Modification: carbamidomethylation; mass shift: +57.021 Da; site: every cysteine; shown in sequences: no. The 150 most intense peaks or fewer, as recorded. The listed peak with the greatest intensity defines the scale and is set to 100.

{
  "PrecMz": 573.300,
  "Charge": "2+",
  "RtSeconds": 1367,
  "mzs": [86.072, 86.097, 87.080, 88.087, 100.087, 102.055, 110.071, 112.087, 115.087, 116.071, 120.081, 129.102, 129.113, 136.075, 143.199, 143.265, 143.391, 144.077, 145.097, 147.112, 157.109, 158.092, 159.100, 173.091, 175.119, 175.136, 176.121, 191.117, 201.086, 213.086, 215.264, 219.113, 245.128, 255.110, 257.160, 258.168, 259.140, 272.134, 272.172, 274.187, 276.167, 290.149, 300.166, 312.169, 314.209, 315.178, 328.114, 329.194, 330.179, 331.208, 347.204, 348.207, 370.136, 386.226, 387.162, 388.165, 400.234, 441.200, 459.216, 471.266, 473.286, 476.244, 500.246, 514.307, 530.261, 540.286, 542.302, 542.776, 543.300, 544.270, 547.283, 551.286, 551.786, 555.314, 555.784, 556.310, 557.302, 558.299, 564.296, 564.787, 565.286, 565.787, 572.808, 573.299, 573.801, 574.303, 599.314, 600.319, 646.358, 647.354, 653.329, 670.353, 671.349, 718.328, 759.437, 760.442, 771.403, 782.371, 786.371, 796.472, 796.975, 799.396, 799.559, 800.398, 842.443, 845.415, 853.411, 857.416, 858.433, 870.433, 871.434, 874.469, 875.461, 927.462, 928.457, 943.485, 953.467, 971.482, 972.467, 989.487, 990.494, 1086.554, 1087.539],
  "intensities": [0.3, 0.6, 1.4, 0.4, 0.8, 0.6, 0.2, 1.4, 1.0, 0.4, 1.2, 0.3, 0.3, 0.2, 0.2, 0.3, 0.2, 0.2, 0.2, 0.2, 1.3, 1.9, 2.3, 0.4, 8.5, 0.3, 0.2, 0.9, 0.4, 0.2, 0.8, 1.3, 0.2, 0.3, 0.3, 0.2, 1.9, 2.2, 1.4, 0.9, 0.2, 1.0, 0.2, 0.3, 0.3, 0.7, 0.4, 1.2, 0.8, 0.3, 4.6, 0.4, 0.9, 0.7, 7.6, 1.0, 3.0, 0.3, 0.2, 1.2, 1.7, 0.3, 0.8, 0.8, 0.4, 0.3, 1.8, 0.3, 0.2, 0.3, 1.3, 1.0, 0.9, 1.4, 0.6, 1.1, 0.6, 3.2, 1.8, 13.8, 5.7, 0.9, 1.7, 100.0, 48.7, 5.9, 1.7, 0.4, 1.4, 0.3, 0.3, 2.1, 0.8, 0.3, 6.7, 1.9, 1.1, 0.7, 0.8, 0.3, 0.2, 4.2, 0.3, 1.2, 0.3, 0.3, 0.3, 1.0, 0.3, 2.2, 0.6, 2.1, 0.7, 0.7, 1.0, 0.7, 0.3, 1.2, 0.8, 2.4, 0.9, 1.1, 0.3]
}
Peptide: RDDLVAEATR 99%
Mods: none; Molecular formula: C46H80N16O18; Calculated mass: 1144.5836 Da; Bond coverage: 9 of 9; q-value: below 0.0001; Source protein: Maltokinase (FRAAL5901, Q0RDE3); Organism: Frankia alni; Observed mass: 1144.585 Da; Residues whose order the peaks leave open: none
Marked peaks:
86.10	L/I immonium
102.06	E immonium
112.09	R-NH3 immonium
129.11	a1
145.10	AT-CO internal
157.11	y1-H2O
158.09	y1-NH3
173.09	AT internal
175.12	y1
176.12	y1 isotope
201.09	AE internal
255.11	b2-NH3
259.14	y2-NH3
272.13	b2
276.17	y2
300.17	b5++
329.19	y3-H2O
330.18	y3-NH3
347.20	y3
348.21	y3 isotope
370.14	b3-NH3
387.16	b3
388.17	b3 isotope
459.22	y4-NH3
476.24	y4
500.25	b4
530.26	y5-NH3
547.28	y5
564.30	precursor-H2O++
564.79	precursor-NH3++
565.29	precursor-NH3++ isotope
565.79	precursor-NH3++ 2nd isotope
573.30	precursor++
573.80	precursor++ isotope
574.30	precursor++ 2nd isotope
599.31	b5
600.32	b5 isotope
646.36	y6
653.33	b6-NH3
670.35	b6
759.44	y7
760.44	y7 isotope
771.40	a7
782.37	b7-NH3
799.40	b7
800.40	b7 isotope
842.44	a8
853.41	b8-NH3
870.43	b8
871.43	b8 isotope
874.47	y8
943.49	a9
953.47	b9-H2O
971.48	b9
972.47	y9-NH3
989.49	y9
990.49	y9 isotope

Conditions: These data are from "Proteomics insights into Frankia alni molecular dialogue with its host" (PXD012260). The sample originates from Frankia alni ACN14a. Conditions of this sample: strain: ACN14a. The peptides come from proteins digested with trypsin. The data come from Q Exactive.